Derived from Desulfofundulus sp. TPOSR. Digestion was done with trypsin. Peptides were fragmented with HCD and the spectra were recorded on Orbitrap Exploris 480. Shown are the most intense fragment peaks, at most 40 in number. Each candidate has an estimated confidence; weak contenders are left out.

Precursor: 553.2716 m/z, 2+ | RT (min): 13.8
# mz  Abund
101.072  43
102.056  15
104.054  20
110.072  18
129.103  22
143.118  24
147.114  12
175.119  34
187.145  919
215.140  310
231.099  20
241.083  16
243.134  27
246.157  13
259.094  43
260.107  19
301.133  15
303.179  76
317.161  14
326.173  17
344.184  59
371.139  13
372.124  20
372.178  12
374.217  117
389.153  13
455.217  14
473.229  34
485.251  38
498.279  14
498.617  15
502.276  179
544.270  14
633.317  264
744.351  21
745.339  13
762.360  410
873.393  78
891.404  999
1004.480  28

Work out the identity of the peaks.
175.119 (y1); 246.157 (y2); 303.179 (y3); 374.217 (y4); 502.276 (y5); 633.317 (y6); 317.161 (y6^2+); 762.360 (y7); 891.404 (y8); 1004.480 (y9); 215.140 (b2); 344.184 (b3); 473.229 (b4); 485.251 (y5-NH3); 744.351 (y7-H2O); 745.339 (y7-NH3); 873.393 (y8-H2O); 326.173 (b3-H2O); 455.217 (b4-H2O); 187.145 (a2); 544.270 (precursor-H2O^2+); 231.099 (EE-CO internal); 241.083 (EE-H2O internal); 243.134 (LE internal); 259.094 (EE internal); 260.107 (MQ internal); 371.139 (EMQ-H2O internal); 372.178 (LEE internal); 389.153 (EMQ internal); 101.072 (imm Q); 102.056 (imm E); 104.054 (imm M)

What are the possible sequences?
TLEEMQAGAR (0.99)